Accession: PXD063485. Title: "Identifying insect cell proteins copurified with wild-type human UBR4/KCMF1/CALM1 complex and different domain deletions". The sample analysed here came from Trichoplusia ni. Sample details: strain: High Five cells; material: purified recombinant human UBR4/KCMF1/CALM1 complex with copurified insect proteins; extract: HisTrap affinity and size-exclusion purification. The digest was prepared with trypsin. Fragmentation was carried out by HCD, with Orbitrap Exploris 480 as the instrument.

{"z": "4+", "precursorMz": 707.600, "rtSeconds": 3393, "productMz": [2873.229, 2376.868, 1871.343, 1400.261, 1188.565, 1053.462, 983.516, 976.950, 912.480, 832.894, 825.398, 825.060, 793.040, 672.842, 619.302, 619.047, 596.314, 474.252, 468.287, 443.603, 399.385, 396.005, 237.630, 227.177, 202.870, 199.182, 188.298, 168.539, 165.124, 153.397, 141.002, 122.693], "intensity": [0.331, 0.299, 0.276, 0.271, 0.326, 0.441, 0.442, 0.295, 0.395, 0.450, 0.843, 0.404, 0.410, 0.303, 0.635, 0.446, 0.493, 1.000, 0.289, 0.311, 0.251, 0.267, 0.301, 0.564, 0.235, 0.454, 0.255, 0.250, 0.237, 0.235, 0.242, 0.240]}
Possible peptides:
1. LLQPPWADELEDAGTHAASTLHPAMR (90%)
Chemical formula: C124H191N35O39S
Source protein: Transcription factor capicua isoform X1 (LOC113499164, A0A7E5W3W3)
Measured neutral mass: 2826.371 Da
Order taken from the database: P5-L10, E11-T15, H16-A17, S19-H22, P23-R26
Ion assignments:
a2: 199.182
b2: 227.177
y4²⁺: 237.630
y4: 474.252
y11²⁺: 596.314
y23⁴⁺: 619.047
y23⁴⁺+i: 619.302
y23³⁺: 825.060
y23³⁺+i: 825.398
y16²⁺: 832.894
y8: 912.480
y9: 983.516
y22²⁺: 1188.565